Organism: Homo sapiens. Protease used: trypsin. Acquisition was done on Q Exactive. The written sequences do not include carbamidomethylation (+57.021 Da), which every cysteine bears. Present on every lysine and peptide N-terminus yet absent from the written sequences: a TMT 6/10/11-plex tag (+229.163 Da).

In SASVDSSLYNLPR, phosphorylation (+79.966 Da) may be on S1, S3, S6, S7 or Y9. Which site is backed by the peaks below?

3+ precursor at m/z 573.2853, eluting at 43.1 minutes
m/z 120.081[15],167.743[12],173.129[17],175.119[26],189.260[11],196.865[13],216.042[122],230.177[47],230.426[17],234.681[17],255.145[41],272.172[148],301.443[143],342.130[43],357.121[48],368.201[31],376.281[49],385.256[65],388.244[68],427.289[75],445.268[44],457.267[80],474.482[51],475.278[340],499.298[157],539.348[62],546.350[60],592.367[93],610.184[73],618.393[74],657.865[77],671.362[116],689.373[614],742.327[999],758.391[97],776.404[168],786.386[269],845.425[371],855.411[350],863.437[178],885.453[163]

Position of the modification: Y9. Written out: SASVDSSLY(ph)NLPR. Ion(s) y5 at 742.327, y6 at 855.411 and b7 at 863.437: match for Y9, no match for S7. The fragment evidence, y5 at 742.327, y6 at 855.411 and b7 at 863.437, agrees with Y9 but not with S6. The modification must be on Y9, not on S3, to fit b5 at 689.373, y5 at 742.327 and y6 at 855.411.

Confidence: near certain
Peak assignments: 742.33 y5, 689.37 b5, 845.43 b7-H2O, 855.41 y6, 475.28 b3, 863.44 b7, 776.40 b6, 499.30 y4, 272.17 y2, 216.04 Imm-Y(ph), 671.36 b5-H2O, 758.39 b6-H2O, 457.27 b3-H2O, 388.24 b2, 385.26 y3, 357.12 internal LY(ph), 255.15 y2-NH3, 175.12 y1